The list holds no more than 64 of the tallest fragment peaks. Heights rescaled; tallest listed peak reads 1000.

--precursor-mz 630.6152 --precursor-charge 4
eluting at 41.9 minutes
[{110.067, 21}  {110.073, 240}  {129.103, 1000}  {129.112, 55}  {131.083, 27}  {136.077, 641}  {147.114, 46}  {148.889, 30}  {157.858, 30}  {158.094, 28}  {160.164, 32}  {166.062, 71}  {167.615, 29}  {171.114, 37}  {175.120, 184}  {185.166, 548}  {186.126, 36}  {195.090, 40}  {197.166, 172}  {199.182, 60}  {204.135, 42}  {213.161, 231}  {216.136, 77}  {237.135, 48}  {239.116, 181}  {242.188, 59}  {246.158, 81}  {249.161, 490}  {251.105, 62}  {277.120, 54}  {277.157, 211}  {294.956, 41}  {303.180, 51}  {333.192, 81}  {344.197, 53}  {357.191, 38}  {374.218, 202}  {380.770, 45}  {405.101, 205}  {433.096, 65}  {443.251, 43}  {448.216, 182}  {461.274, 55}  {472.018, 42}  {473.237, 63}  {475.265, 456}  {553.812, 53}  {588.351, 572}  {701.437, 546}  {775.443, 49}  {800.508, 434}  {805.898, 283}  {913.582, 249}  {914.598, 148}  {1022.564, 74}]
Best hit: KIVSGKDYNVTANSKLVIITAGAR isolated at M+1 (90%)
Calculated mass: 2517.4279 Da; Intensity explained: 40%; Protein: L-lactate dehydrogenase A chain (LDHA, P00338)
Fragment ions:
mz,ion
136.077,imm(Y)
588.351,y6
701.437,y7
475.265,y5
800.508,y8
913.582,y9
374.218,y4
175.120,y1
246.158,y2
242.188,b2
303.180,y3
357.191,y4-17
158.094,y1-17

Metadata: The sample was prepared from Homo sapiens. Fragmentation = HCD.